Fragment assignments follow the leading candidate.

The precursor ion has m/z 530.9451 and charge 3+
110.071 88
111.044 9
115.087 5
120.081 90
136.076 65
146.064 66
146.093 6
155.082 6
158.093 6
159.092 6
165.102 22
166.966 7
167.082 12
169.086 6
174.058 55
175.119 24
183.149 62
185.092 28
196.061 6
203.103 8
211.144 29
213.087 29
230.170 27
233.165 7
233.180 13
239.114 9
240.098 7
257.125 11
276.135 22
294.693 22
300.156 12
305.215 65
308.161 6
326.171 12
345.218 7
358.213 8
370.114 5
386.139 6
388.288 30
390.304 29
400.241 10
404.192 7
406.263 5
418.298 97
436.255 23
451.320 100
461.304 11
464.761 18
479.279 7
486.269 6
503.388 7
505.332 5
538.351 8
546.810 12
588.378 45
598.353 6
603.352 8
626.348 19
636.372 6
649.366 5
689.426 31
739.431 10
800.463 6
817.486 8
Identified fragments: y1 (451.320), y2 (588.378), y2(2+) (294.693), y3 (689.426), y3(2+) (345.218), y4 (817.486), y6(2+) (546.810), y7(2+) (603.352), b1 (174.058), b3 (386.139), y4-NH3 (800.463), y4-H2O(2+) (400.241), y5-NH3(2+) (464.761), a1 (146.064), internal PL-CO (183.149), internal DP-CO (185.092), internal PL (211.144), internal DP (213.087), internal TH (239.114), internal QQ (257.125), internal FQ (276.135), internal DPL (326.171), internal PLF (358.213), internal FQQ (404.192), internal PLFQ (486.269), imm. H (110.071), imm. F (120.081), cleaved tag (305.215)
Best hit: [+42.0106]-MDPLFQQTHK[+304.2071]
Probability correct: 0.99
Precursor mass error: -3.9 ppm | Share of listed intensity explained: 62% | Cleavages seen: 7 of 9 | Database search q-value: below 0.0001 | Protein: Golgi SNAP receptor complex member 2 (GOSR2, O14653) | Position in protein: 1-10 | Precursor neutral mass: 1589.813 Da

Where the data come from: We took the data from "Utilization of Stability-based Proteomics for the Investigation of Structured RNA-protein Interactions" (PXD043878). Organism: Homo sapiens. Conditions of this sample: strain: LNCaP; material: nuclear lysate. Digest: trypsin. Spectra were recorded on Orbitrap Exploris 480 using HCD fragmentation.